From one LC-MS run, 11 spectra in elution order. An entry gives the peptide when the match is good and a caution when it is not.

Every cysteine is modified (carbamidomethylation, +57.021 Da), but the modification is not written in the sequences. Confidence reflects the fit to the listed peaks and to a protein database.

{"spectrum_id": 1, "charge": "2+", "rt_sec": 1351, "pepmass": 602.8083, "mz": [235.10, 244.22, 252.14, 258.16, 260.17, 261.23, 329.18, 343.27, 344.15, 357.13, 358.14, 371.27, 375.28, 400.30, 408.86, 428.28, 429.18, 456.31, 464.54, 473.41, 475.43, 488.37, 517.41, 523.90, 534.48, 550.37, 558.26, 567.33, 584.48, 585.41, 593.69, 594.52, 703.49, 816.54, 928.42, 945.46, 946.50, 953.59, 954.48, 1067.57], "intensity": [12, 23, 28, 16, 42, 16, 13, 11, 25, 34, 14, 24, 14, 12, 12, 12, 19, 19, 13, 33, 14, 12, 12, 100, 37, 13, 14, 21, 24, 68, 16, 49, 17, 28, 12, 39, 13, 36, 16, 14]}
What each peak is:
ion	m/z
y2	260.17
b8	945.46
y9++	534.48
y8	953.59
b8++	473.41
y7	816.54
b2	252.14
b3-H2O or y3-H2O	371.27
y6	703.49
y8 iso1	954.48
precursor-H2O++	593.69
y9	1067.57
b8 iso1	946.50
b2-NH3	235.10
y7++ or b7++	408.86
b8-NH3	928.42
Candidate sequences:
#1 HNHLNAEEIK (confidence 65%)
#2 anything else (confidence 35%)
Measured neutral mass: 1203.602 Da

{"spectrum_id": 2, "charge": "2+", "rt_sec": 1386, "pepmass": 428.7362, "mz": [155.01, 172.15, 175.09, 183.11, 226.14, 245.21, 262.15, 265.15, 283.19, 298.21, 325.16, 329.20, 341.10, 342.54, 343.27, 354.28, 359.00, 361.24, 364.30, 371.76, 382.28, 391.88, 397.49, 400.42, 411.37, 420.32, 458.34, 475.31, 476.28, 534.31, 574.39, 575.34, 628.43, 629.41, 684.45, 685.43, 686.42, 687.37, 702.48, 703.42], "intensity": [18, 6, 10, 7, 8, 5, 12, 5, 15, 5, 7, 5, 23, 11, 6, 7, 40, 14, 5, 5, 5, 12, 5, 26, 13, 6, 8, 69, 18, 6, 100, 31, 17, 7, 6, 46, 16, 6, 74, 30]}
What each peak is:
ion	m/z
y5	574.39
y6	702.48
y4	475.31
y6-NH3	685.43
y5 iso1	575.34
y6 iso1	703.42
y7++	400.42
b2	155.01
y4 iso1	476.28
y6-NH3 iso1	686.42
b3	283.19
y3	361.24
y2	262.15
y1	175.09
y4-NH3	458.34
a4	354.28
y6-H2O	684.45
y3-H2O	343.27
b4	382.28
y2-NH3	245.21
b4-H2O	364.30
b3-H2O	265.15
Candidate sequences:
#1 GPQVNVSR (confidence 99%)
PTMs: none
Measured neutral mass: 855.458 Da

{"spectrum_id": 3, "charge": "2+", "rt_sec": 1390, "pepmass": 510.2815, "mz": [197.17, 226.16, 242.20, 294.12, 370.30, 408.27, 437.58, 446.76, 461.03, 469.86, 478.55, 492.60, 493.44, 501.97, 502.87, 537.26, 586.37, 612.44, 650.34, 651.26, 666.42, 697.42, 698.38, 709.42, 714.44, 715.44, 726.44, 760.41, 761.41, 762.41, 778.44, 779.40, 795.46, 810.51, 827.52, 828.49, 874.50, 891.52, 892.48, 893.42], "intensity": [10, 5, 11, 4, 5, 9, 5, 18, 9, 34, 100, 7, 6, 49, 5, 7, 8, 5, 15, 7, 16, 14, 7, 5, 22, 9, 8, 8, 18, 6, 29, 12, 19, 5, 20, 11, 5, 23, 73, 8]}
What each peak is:
ion	m/z
y6	778.44
y7	891.52
y6-NH3	761.41
y5	650.34
y6 iso1	779.40
b2	242.20
y3	408.27
y6-H2O	760.41
b6	726.44
y4	537.26
y5 iso1	651.26
y6-NH3 iso1	762.41
b5	612.44
b3	370.30
y7-NH3	874.50
b6-NH3	709.42
y2	294.12
Candidate sequences:
#1 KIQLENM(ox)K (confidence 99%)
PTMs: oxidation on M7
Measured neutral mass: 1018.548 Da

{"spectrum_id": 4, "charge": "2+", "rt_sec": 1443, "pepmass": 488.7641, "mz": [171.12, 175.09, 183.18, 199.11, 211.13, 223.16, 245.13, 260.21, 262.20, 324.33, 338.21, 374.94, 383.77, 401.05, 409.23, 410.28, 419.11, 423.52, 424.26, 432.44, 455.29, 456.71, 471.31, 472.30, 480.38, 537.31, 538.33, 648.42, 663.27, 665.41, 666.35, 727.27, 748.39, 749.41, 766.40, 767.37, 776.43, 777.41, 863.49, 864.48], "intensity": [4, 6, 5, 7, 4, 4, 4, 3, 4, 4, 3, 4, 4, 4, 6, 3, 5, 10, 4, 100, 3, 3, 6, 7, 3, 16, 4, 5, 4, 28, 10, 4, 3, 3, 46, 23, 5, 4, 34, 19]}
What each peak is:
ion	m/z
y7++	432.44
y6	766.40
y7	863.49
y5	665.41
y6 iso1	767.37
y7 iso1	864.48
y4	537.31
y5 iso1	666.35
y7-H2O++	423.52
y1	175.09
y3	409.23
a2	183.18
y5-NH3	648.42
y4 iso1	538.33
y6++	383.77
b2	211.13
y6-NH3	749.41
y6-H2O	748.39
y2	338.21
Candidate sequences:
#1 IPTQQAYR (confidence 99%)
PTMs: none
Measured neutral mass: 975.514 Da

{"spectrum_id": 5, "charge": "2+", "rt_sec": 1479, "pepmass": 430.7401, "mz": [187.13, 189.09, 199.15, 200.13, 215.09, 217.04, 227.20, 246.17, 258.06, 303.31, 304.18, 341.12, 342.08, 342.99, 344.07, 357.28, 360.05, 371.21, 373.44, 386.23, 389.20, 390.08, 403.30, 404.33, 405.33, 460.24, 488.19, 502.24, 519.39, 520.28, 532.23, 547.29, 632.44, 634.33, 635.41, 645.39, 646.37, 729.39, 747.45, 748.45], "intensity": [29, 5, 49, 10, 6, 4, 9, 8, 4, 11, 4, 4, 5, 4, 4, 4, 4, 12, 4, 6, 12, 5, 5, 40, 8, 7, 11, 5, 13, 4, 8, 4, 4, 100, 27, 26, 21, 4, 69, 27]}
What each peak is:
ion	m/z
y6	634.33
y7	747.45
a2	199.15
y4	404.33
y6 iso1	635.41
y7 iso1	748.45
y5	519.39
y3	303.31
b2	227.20
y2	246.17
y4 iso1	405.33
y4-H2O	386.23
y5-NH3	502.24
y5 iso1	520.28
y7-H2O	729.39
Candidate sequences:
#1 IIDDTGVK (confidence 95%)
PTMs: none
Measured neutral mass: 859.466 Da

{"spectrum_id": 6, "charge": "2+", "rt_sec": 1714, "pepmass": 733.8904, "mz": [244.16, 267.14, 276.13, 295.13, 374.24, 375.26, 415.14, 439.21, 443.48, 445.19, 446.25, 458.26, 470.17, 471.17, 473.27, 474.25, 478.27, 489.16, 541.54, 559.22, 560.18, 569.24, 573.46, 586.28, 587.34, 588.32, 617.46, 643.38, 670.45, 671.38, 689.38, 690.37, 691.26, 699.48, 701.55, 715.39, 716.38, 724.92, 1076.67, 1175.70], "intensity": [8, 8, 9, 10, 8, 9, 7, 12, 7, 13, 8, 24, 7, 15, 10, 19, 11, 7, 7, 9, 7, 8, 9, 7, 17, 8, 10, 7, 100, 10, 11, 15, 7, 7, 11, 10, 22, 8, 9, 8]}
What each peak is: no assignments
Candidate sequences: not identified
Measured neutral mass: 1465.766 Da

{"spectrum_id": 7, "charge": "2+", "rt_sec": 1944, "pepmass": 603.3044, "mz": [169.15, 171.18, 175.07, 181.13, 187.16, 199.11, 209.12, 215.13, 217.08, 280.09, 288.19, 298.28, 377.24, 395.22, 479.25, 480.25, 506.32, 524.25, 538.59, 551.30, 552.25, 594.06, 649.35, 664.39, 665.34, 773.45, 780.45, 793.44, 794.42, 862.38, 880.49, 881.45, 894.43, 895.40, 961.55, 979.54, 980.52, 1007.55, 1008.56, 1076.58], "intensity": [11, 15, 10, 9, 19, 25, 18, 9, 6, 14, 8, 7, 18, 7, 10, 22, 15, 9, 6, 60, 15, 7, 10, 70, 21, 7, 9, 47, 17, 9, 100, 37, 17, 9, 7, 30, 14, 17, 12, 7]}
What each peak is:
ion	m/z
b2	199.11
y9	1007.55
y8	894.43
a2	171.18
y9 iso1	1008.56
y6	649.35
y4	479.25
y7	780.45
y8 iso1	895.40
b2-H2O	181.13
Candidate sequences:
#1 VVINMGLGDCK (confidence 90%)
PTMs: only the fixed ones
Measured neutral mass: 1204.594 Da

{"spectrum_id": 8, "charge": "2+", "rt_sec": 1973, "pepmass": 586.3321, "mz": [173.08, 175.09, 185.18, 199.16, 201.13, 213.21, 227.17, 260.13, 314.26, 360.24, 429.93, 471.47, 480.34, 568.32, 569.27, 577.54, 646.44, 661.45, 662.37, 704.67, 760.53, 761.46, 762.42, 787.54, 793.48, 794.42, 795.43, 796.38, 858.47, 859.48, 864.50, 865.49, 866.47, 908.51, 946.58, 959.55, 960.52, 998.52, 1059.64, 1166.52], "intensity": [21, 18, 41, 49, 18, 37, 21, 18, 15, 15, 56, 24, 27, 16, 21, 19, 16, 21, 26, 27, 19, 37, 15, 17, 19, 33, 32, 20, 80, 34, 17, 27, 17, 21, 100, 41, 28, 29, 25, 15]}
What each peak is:
ion	m/z
y8	858.47
y8++	429.93
y9	959.55
a2	185.18
y7	761.46
b2	213.21
y8 iso1	859.48
y9 iso1	960.52
y9++	480.34
y6	662.37
y9-H2O++	471.47
precursor-H2O++	577.54
b3	314.26
y7 iso1	762.42
Candidate sequences:
#1 VLTPVDLTGEK (confidence 75%)
#2 anything else (confidence 25%)
Measured neutral mass: 1170.650 Da

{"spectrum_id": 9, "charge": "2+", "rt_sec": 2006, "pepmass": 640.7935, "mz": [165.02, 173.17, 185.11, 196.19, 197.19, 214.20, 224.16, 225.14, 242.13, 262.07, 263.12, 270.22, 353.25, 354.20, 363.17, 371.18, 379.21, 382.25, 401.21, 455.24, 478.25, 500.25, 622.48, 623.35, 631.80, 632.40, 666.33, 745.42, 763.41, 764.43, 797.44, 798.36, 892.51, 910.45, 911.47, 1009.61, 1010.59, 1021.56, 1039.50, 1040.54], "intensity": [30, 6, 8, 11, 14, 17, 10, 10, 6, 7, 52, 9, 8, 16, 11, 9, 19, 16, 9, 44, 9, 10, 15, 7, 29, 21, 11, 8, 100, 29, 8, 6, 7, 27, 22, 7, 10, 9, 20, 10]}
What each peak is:
ion	m/z
y7	763.41
y7 iso1	764.43
precursor-H2O++	631.80
y8	910.45
y9	1039.50
a2	214.20
y7++	382.25
b3-NH3	354.20
y6	666.33
y3	363.17
b2-NH3	225.14
y9 iso1	1040.54
b4-H2O	500.25
b2-H2O	224.16
y4	478.25
y9-H2O	1021.56
b3	371.18
y7-H2O	745.42
b3-H2O	353.25
y8-H2O	892.51
b2	242.13
Candidate sequences:
#1 QLEFPGMDSEK (confidence 90%)
PTMs: none
Measured neutral mass: 1279.572 Da

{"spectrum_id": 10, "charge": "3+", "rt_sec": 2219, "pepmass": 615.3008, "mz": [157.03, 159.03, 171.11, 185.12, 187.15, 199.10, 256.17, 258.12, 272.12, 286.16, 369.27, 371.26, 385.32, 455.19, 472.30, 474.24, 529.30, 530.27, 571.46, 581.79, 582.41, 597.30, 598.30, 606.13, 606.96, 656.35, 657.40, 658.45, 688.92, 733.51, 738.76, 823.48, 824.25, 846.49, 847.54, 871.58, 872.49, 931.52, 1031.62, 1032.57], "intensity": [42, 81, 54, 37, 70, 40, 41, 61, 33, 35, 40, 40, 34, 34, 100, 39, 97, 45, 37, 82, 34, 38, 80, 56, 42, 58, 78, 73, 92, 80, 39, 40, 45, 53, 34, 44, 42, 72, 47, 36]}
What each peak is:
ion	m/z
y11++	688.92
y15+++	581.79
a2	171.11
b3	256.17
b4	369.27
y14++	823.48
b2	199.10
y12++	738.76
Candidate sequences:
#1 TPGIVSDYMDKLDFSR (confidence 55%)
#2 anything else (confidence 45%)
Measured neutral mass: 1842.881 Da

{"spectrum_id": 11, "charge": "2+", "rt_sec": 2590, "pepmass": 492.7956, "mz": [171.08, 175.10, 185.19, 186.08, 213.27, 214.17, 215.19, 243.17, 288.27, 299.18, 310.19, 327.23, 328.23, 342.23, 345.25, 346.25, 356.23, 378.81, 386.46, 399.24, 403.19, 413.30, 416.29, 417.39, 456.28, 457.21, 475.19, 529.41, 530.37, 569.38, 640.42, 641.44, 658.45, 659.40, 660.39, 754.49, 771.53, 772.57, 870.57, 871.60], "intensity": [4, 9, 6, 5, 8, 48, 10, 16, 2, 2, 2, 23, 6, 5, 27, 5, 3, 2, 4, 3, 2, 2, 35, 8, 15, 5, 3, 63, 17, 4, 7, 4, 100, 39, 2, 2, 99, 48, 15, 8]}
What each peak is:
ion	m/z
y5	529.41
y4	416.29
y3	345.25
y3-H2O	327.23
y5 iso1	530.37
b5	456.28
y1	175.10
b2	213.27
y4 iso1	417.39
a2	185.19
b5 iso1	457.21
b3-H2O	310.19
y8-H2O	754.49
Candidate sequences:
#1 LVDAGIAAVR (confidence 99%)
PTMs: none
Measured neutral mass: 983.577 Da

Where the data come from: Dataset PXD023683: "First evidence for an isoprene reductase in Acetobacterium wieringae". Conditions of this sample: organism: enrichment culture (Acetobacterium wieringae and Comamonas sp.); material: cells; medium: H2/bicarbonate minimal medium; treatment: isoprene; time: 10 days. Digestion of the proteins employed trypsin. MS2 spectra: HCD, acquired on Orbitrap Fusion Lumos. Fragment masses are of low resolution, good to about 0.5 m/z.